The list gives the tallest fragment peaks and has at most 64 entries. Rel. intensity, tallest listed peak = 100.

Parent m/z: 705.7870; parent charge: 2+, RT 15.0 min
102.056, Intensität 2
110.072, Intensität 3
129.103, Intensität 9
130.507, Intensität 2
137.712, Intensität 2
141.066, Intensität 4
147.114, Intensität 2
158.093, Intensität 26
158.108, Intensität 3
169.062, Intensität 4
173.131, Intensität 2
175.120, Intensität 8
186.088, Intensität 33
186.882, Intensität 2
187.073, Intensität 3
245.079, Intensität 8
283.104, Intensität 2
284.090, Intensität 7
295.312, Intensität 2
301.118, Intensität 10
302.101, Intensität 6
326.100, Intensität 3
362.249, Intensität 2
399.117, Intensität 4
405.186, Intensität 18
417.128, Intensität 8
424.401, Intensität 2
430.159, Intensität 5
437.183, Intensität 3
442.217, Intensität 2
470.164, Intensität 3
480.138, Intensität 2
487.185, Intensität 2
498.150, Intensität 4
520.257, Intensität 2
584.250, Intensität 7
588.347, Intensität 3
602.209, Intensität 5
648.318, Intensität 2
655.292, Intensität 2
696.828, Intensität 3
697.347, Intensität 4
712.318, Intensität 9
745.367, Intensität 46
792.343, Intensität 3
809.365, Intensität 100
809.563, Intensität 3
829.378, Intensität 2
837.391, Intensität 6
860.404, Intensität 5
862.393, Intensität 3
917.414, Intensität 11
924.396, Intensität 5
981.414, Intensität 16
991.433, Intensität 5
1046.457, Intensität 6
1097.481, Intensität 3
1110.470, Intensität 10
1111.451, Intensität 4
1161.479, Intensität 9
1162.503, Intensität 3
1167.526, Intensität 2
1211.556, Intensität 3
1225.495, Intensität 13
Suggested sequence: NADEGDPGAFM(ox)DR
Posterior probability: 99%
Theoretical neutral mass: 1409.5518 Da
Precursor mass error: +5.4 ppm
Cleavages seen: 10 of 12
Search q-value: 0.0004
Order taken from the database: N1-A2, M11-D12
Annotation:
imm(E): 102.056
a2: 158.093
b2-NH3: 169.062
y1: 175.120
b2: 186.088
internal-AD: 187.073
internal-DE: 245.079
b3-H2O: 283.104
b3-NH3: 284.090
b3: 301.118
internal-DEG: 302.101
y7^2: 405.186
internal-DEGD: 417.128
b4: 430.159
y3: 437.183
b5-NH3: 470.164
b5: 487.185
y4-CH4SO: 520.257
y4: 584.250
b6: 602.209
y6-CH4SO: 648.318
y5: 655.292
y6: 712.318
y7-CH4SO: 745.367
y7-NH3: 792.343
y7: 809.365
y9-CH4SO: 917.414
y8: 924.396
y9: 981.414
y10-CH4SO: 1046.457
y10: 1110.470
y11: 1225.495

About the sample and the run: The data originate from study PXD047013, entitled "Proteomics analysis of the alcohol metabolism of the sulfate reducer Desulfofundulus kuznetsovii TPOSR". The sample analysed here came from Desulfofundulus sp. TPOSR. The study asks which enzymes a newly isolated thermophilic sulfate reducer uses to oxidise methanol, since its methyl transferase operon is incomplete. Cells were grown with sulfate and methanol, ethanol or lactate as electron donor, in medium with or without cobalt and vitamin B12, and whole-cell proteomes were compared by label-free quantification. Experimental condition: strain: TPOSR (DSM 110707); genome: GCF_011393055.1; material: cells; treatment: methanol (20 mM) as electron donor; time: mid-exponential phase. Digested with trypsin. Instrument: Orbitrap Exploris 480 (fragmentation by HCD).